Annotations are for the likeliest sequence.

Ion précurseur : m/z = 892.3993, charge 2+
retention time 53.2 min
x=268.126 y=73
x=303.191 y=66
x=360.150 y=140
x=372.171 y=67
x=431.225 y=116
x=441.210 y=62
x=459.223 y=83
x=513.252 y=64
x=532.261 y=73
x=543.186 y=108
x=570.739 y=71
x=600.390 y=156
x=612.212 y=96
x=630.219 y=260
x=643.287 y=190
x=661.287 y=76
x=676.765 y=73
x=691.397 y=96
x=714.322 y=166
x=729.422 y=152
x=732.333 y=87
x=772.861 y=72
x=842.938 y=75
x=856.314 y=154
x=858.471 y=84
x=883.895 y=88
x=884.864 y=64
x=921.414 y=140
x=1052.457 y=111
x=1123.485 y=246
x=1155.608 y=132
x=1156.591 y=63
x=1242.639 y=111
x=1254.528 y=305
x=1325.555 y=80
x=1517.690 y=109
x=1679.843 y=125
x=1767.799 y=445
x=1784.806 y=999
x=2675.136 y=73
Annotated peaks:
360.150 → b5
431.225 → a6
441.210 → b6-H2O
459.223 → b6
643.287 → b8-H2O
661.287 → b8
714.322 → b9-H2O
732.333 → b9
883.895 → p-NH3(2+)
921.414 → y8
1052.457 → y9
1123.485 → y10
1254.528 → y11
1325.555 → y12
ID: SGAGSVAMAMTEC[Carbamidomethyl]EVGAR
Est. probability: 0.90
Modifications: carbamidomethylation on C13
Elemental formula: C69H118N22O27S3
Calculated mass: 1782.7699 Da
Precursor error: +7.9 ppm
Bonds covered: 6 of 17
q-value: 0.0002
Neutral mass: 1782.784 Da
Residues the ladder does not order: S1-S5, T11-R18

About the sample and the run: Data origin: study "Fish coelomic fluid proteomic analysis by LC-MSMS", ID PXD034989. Protein digestion was performed with trypsin. The instrument used was timsTOF Pro.